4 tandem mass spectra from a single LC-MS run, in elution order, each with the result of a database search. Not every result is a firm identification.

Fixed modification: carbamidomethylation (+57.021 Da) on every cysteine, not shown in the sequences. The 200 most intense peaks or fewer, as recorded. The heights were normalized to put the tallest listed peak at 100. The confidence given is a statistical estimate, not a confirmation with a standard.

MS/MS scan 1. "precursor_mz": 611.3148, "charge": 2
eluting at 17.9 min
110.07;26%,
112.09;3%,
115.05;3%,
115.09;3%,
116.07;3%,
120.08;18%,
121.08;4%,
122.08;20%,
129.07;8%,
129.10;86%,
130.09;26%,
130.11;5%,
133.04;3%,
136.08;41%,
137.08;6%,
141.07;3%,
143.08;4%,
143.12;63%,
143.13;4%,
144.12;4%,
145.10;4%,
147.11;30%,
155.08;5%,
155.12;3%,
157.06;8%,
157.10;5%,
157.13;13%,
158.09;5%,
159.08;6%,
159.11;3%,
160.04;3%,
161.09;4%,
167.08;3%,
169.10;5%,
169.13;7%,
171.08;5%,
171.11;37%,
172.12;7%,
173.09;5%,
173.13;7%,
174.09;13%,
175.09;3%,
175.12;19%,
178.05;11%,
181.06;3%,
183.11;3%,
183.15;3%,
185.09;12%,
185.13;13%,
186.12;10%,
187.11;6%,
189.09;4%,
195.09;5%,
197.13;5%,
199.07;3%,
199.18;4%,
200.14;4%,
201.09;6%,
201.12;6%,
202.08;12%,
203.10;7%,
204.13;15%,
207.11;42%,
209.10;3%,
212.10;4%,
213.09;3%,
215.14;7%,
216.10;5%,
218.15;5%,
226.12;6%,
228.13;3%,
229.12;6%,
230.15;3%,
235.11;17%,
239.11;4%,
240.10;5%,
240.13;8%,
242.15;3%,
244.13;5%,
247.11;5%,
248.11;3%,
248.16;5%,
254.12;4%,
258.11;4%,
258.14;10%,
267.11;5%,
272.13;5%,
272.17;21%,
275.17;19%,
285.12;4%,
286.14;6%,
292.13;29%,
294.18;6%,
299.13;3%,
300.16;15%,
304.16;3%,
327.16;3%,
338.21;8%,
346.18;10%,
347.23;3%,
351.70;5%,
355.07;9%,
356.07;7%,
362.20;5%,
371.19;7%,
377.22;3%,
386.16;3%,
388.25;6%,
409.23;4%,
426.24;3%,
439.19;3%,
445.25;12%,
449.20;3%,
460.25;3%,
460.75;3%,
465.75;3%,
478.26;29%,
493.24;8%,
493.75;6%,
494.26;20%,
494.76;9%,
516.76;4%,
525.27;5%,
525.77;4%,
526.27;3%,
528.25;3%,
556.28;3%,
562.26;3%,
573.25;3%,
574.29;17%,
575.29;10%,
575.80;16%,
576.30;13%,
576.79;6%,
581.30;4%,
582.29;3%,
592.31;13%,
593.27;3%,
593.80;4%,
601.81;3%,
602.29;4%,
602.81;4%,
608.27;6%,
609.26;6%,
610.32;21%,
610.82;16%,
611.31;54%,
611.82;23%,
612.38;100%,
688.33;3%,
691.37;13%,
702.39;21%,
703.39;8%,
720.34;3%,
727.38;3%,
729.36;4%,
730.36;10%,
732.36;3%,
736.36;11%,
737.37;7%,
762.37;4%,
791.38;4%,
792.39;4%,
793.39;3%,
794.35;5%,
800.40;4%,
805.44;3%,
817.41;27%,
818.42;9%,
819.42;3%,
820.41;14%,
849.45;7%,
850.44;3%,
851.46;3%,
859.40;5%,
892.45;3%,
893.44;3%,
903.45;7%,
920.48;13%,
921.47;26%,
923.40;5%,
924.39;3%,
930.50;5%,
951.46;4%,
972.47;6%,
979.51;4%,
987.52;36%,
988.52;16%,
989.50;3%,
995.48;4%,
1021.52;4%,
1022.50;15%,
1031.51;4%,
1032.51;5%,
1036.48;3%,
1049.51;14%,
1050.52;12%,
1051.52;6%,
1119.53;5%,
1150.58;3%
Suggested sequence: AYGLDKEVGNR
Confidence: 0.99
Peak identities:
ion	m/z
imm. R-17	112.09
imm. Y	136.08
imm. Y iso1	137.08
y_1-17	158.09
y_1	175.12
a_2	207.11
b_2	235.11
int(GLD)	286.14
b_3	292.13
y_3	346.18
y_6^2	351.70
y_4	445.25
int(YGLD)	449.20
y_8^2	465.75
y_9^2	494.26
y_9^2 iso1	494.76
y_5-18	556.28
y_5	574.29
y_5 iso1	575.29
y_10^2	575.80
y_10^2 iso1	576.30
p-17^2	602.81
p^2	611.31
p^2 iso1	611.82
y_6	702.39
y_6 iso1	703.39
y_7-17	800.40
y_7	817.41
y_7 iso1	818.42
y_7 iso2	819.42
y_8	930.50
y_9	987.52
y_9 iso1	988.52
y_10	1150.58

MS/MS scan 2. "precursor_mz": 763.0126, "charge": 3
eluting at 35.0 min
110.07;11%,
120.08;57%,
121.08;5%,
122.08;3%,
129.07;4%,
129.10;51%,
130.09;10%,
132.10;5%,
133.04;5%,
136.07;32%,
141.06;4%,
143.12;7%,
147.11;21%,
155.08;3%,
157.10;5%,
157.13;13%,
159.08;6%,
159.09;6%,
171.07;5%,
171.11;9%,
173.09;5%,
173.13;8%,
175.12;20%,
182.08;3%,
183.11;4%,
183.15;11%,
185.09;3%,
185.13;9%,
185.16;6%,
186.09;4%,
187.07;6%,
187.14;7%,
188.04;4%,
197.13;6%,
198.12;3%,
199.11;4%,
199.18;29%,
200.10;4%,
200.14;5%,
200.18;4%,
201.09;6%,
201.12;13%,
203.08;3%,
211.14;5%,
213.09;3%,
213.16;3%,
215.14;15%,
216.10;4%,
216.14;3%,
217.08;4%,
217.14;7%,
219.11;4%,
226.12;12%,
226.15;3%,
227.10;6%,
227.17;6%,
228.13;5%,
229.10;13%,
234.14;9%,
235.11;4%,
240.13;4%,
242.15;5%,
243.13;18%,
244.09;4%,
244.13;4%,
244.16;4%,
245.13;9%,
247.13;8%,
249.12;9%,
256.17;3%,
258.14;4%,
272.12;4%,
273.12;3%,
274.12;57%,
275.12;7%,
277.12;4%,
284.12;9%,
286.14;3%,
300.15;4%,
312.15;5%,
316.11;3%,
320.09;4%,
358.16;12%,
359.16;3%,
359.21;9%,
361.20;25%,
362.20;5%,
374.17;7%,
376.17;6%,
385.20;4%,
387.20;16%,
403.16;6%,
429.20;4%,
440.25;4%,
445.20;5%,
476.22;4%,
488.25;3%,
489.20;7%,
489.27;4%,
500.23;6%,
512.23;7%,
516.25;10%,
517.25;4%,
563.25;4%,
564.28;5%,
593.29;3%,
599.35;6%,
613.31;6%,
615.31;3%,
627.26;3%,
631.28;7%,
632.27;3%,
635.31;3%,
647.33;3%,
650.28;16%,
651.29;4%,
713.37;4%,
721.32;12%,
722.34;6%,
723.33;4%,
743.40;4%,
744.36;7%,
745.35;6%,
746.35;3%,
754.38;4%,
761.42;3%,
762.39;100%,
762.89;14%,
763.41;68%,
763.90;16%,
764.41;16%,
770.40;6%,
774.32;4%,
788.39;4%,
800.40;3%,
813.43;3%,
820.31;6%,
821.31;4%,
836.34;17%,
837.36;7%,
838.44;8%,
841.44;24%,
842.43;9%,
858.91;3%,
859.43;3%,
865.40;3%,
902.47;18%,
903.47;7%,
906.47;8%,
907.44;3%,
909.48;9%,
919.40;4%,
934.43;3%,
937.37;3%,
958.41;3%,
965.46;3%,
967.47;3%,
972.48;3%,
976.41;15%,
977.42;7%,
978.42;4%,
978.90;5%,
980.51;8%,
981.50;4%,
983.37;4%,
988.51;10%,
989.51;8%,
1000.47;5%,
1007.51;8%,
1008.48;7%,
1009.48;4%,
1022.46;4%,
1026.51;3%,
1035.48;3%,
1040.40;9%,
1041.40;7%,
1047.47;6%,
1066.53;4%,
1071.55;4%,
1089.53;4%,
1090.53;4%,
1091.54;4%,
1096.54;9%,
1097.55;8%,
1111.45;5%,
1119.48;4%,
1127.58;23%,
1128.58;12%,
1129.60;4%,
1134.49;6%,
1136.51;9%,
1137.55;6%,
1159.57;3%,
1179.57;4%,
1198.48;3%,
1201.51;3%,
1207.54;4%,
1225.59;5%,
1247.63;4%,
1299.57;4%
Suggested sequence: no reliable match

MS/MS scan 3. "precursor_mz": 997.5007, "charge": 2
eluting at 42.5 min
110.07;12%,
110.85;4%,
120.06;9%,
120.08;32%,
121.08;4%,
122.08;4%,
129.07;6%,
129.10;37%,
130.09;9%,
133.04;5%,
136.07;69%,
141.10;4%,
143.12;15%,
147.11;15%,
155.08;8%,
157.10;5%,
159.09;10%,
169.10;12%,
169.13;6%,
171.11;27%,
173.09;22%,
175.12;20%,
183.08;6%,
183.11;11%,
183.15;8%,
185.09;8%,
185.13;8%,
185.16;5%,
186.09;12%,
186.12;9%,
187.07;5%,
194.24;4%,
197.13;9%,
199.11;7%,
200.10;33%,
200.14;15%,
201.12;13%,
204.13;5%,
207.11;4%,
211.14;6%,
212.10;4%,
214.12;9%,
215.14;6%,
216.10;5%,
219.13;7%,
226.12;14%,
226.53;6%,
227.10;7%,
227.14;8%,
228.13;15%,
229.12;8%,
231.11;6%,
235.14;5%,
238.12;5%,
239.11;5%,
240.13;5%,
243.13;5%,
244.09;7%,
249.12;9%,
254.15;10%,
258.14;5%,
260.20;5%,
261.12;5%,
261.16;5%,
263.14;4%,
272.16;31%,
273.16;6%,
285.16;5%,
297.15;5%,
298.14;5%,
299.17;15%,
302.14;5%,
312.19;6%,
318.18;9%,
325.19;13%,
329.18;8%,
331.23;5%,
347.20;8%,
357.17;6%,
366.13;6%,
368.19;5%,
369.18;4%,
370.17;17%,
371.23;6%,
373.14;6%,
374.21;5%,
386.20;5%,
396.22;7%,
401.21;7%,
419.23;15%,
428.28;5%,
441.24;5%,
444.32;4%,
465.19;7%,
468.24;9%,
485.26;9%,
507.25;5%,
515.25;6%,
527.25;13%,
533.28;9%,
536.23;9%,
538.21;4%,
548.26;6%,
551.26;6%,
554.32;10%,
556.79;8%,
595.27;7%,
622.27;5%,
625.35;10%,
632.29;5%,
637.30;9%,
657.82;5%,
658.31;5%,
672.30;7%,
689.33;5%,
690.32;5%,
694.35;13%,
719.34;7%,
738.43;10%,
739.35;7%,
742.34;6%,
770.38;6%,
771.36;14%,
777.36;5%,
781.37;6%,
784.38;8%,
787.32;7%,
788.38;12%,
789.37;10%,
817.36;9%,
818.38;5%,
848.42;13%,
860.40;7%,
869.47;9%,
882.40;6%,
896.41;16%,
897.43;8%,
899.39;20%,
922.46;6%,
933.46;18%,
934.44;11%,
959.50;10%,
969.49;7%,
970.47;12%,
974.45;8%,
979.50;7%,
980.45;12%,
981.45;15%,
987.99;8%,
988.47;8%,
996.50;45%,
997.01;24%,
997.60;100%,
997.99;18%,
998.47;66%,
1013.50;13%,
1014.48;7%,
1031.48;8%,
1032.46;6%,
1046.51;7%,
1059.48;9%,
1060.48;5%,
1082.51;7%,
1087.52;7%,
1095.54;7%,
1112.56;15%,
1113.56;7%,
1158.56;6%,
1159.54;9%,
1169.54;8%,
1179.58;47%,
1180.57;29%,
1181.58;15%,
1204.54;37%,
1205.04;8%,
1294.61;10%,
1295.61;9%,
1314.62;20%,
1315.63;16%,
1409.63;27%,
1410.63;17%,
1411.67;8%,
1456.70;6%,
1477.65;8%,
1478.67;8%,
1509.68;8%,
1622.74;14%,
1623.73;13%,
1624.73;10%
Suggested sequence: TAVVNVDDPYAGLMAETAR at M+1
Confidence: 0.90
Peak identities:
ion	m/z
imm. Y	136.07
b_2-18	155.08
b_2	173.09
y_1	175.12
b_3-18	254.15
b_3	272.16
b_3 iso1	273.16
b_4	371.23
b_5-17	468.24
b_5	485.26
y_8	848.42
p-18^2	987.99
p-17^2	988.47
y_10	1082.51
y_11	1179.58
y_12	1294.61
y_12 iso1	1295.61
y_13	1409.63
y_13 iso1	1410.63
y_15	1622.74
y_15 iso1	1623.73
y_15 iso2	1624.73

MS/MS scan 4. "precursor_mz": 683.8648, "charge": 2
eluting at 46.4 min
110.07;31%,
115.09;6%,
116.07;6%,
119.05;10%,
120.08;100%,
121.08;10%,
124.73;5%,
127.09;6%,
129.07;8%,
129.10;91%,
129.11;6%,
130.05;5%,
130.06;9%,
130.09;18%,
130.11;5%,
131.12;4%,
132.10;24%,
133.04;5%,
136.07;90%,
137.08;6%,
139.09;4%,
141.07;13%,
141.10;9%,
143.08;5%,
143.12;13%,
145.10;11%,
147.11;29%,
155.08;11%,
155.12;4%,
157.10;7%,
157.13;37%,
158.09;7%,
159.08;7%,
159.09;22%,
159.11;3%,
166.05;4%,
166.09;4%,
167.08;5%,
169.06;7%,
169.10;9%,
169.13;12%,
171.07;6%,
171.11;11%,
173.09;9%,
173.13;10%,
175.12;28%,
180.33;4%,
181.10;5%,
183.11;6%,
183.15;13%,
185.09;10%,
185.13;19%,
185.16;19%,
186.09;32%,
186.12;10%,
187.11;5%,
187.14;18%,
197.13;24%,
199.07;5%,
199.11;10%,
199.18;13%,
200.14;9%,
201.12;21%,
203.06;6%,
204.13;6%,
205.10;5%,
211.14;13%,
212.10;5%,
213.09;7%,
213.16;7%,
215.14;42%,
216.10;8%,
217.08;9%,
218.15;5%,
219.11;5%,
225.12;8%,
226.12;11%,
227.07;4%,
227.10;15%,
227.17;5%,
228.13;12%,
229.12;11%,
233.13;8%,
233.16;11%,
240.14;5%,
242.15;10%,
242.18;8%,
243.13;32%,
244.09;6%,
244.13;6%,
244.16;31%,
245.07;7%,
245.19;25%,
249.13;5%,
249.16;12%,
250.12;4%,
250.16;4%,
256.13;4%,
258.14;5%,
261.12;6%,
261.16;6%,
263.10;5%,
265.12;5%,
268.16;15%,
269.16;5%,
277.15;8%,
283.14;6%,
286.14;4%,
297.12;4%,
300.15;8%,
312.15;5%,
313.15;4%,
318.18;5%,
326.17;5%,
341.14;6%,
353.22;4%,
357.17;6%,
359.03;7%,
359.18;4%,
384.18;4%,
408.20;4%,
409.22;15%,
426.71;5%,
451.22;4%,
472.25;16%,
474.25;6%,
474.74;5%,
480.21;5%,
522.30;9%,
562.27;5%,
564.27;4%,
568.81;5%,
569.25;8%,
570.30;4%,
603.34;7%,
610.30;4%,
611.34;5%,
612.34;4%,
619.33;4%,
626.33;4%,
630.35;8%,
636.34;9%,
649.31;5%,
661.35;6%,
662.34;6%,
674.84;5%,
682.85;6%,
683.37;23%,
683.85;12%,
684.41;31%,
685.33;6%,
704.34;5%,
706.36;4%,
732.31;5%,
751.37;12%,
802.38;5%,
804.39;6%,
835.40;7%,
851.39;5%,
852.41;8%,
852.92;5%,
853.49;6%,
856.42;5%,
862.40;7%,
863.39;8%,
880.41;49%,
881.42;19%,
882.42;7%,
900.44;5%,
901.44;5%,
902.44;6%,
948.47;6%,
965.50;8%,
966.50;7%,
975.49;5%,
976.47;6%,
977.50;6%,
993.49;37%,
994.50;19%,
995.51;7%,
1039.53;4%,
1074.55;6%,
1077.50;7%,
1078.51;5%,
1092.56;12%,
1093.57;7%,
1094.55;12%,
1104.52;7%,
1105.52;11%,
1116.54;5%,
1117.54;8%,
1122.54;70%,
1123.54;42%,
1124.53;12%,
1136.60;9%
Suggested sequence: GTLHLNDELEIL
Confidence: 0.99
Peak identities:
ion	m/z
imm. H	110.07
y_1	132.10
b_2-18	141.07
b_2	159.08
y_2-18	227.17
a_3	244.16
y_2	245.19
b_4	409.22
b_5	522.30
b_6	636.34
p-18^2	674.84
b_7	751.37
a_8	852.41
b_8-18	862.40
b_8-17	863.39
b_8	880.41
b_8 iso1	881.42
b_8 iso2	882.42
a_9	965.50
a_9 iso1	966.50
b_9-18	975.49
b_9-17	976.47
b_9	993.49
b_9 iso1	994.50
b_9 iso2	995.51
a_10	1094.55
b_10-18	1104.52
b_10-17	1105.52
b_10	1122.54
b_10 iso1	1123.54
b_10 iso2	1124.53

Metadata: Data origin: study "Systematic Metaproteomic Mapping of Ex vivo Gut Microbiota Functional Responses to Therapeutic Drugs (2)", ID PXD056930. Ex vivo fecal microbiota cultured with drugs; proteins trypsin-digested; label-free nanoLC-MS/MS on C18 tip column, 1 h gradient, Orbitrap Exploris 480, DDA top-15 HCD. Experimental condition: organism: human gut metagenome; material: feces (ex vivo cultured gut microbiota). Protease: trypsin. The mass spectrometer used was Orbitrap Exploris 480, with HCD as the fragmentation method.